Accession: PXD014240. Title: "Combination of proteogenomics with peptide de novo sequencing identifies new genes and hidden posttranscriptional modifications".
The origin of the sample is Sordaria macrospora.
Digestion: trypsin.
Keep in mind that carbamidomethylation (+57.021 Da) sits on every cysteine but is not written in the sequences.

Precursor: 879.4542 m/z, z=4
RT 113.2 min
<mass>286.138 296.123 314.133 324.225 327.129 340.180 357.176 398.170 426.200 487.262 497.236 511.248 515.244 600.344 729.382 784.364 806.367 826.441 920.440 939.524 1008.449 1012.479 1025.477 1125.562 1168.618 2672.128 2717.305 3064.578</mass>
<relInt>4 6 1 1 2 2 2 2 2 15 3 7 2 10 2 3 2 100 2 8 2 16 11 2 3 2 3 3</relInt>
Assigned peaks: 487.262 [y4+], 600.344 [y5+], 729.382 [y6+], 826.441 [y7+], 939.524 [y8+], 286.138 [b3+], 357.176 [b4+], 515.244 [b6+], 1025.477 [b11+], 426.200 [b5-H2O+], 497.236 [b6-H2O+], 296.123 [internal-PES-H2O], 314.133 [internal-PES], 324.225 [internal-LPL], 511.248 [internal-PEGNL]
Best candidate: AVDASAPEGNLPESLPLLTDEDLDLLPELPQSR
Reliability: 0.90
Mods: none; Chemical formula: C153H248N38O56; Monoisotopic mass: 3513.7726 Da; Precursor error: +4.3 ppm; Organism: Sordaria macrospora; Measured neutral mass: 3513.788 Da